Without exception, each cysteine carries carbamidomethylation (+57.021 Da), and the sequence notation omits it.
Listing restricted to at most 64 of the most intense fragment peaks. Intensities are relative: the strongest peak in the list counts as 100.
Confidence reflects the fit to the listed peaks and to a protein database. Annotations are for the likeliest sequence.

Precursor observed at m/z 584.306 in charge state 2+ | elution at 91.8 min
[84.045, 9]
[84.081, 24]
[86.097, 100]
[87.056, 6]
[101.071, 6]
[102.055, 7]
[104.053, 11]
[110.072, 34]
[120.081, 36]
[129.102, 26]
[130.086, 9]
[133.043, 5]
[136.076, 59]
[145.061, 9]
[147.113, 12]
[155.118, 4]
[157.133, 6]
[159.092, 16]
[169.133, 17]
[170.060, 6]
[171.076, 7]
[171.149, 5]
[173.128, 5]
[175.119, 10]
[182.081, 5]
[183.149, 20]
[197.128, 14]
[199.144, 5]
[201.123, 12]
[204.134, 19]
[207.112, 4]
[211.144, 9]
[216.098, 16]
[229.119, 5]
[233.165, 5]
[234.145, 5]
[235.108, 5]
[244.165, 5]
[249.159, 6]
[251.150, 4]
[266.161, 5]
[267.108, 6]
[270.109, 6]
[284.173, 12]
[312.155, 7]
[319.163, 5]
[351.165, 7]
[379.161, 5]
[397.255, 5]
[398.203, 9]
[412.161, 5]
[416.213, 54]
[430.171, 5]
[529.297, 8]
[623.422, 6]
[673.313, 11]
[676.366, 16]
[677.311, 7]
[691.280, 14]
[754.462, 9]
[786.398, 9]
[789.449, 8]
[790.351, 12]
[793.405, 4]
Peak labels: 147.113: y1 +K; 204.134: y2 +G; 319.163: y3 +D; 416.213: y4 +P; 529.297: y5 +L; 676.366: y6 +F; 789.449: y7 +L; 145.061: b2 +SG; 216.098: b3 +A; 379.161: b4 +Y; 129.102: y1-H2O; 130.086: y1-NH3; 398.203: y4-H2O; 351.165: a4; 183.149: int(LP-CO); 207.112: int(AY-CO); 211.144: int(LP); 235.108: int(AY); 270.109: int(PDG); 84.081: imm. K-NH3; 86.097: imm. L/I; 120.081: imm. F; 136.076: imm. Y
Match: SGAYLFLPDGK
Match probability: 99%
Chemical formula: C55H82N12O16 | Backbone bonds with an ion: 9 of 10 | Organism: Dicentrarchus labrax | Residues whose order the peaks leave open: S1-G2
Apparently also in the isolation window: KEAEASGLPIMLIIHK [z=3] - 284.173: y2; 397.255: y3; 623.422: y5; 673.313: b7; 754.462: y6; 786.398: b8

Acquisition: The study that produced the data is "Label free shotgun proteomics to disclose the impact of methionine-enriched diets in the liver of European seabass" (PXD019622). Species: Dicentrarchus labrax. Experimental condition: material: liver; time: 85 days of feeding. The protease here was trypsin. Instrument = Q Exactive.